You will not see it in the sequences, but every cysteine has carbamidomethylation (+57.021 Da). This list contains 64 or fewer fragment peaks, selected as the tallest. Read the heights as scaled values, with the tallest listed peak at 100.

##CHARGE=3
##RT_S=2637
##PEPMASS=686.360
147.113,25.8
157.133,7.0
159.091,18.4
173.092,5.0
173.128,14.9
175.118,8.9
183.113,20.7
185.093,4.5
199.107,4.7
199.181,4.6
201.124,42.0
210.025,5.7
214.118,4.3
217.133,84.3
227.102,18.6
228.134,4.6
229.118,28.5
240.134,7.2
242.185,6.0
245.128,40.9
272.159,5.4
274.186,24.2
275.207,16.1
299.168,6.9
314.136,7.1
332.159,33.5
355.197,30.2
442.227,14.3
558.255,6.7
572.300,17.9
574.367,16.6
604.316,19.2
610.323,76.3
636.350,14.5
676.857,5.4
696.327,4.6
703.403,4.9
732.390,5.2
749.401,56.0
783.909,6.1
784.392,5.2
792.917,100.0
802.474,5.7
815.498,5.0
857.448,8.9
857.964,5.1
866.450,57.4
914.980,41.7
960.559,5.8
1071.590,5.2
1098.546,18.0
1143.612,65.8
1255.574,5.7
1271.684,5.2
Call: LDPFSPEKPEDVEWLKK 99%
Formula: C96H145N21O29
Theoretical neutral mass: 2056.0517 Da
Bonds covered: 11 of 16
Protein's organism: Amycolatopsis mediterranei
Observed mass: 2056.058 Da
Marked peaks:
mz,ion
147.11,y1
159.09,imm W
185.09,internal SP
199.11,internal PE-CO
201.12,a2
217.13,internal PF-CO
227.10,internal PE
229.12,b2
242.19,internal LK
245.13,internal PF
275.21,y2
314.14,internal SPE
332.16,internal PFS
355.20,internal PEK
442.23,internal SPEK
558.26,internal PFSPE
572.30,y9++
574.37,y4
610.32,y15+++
636.35,y10++
703.40,y5
749.40,y12++
783.91,y13-H2O++
784.39,y13-NH3++
792.92,y13++
802.47,y6
857.45,y14-H2O++
866.45,y14++
914.98,y15++
1143.61,y9
1255.57,b11
1271.68,y10

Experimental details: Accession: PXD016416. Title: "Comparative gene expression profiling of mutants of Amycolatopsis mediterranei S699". Source organism: Amycolatopsis mediterranei S699. Sample conditions: material: cells. The protease used was trypsin. Instrument: Q Exactive.